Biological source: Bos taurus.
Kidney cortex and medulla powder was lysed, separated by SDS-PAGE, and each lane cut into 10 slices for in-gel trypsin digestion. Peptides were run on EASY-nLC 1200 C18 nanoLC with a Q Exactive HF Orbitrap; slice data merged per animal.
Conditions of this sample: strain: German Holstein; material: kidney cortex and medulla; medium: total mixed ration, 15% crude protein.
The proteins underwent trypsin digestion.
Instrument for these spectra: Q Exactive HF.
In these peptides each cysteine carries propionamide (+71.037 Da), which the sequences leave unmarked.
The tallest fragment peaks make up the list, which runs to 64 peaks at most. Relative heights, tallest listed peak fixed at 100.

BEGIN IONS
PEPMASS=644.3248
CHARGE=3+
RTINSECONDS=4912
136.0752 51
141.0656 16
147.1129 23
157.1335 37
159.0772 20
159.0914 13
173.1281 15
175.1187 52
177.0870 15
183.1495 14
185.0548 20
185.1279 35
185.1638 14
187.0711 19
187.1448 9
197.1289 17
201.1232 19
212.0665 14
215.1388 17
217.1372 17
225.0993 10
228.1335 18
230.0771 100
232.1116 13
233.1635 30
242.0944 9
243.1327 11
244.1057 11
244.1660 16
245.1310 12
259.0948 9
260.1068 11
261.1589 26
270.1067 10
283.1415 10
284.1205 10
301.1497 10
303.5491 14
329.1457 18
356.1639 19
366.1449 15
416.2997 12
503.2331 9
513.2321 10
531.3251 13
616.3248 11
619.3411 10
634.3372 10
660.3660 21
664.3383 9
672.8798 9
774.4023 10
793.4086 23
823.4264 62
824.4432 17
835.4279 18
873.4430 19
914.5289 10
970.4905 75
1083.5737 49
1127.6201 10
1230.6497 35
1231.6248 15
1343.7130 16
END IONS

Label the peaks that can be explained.
175.1187,y1
416.2997,y3
531.3251,y4
660.3660,y5
823.4264,y6
970.4905,y7
1083.5737,y8
1230.6497,y9
230.0771,b2
329.1457,b3
793.4086,y12-17(2+)
212.0665,b2-18
301.1497,a3
217.1372,internal ML-28
228.1335,internal VQ
232.1116,internal QM-28
233.1635,internal LF-28
245.1310,internal ML
260.1068,internal QM
261.1589,internal LF
136.0752,imm Y

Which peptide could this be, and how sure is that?
DNVQMLFLFYEDIKR, probability 90%

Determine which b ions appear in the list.
b2 and b3.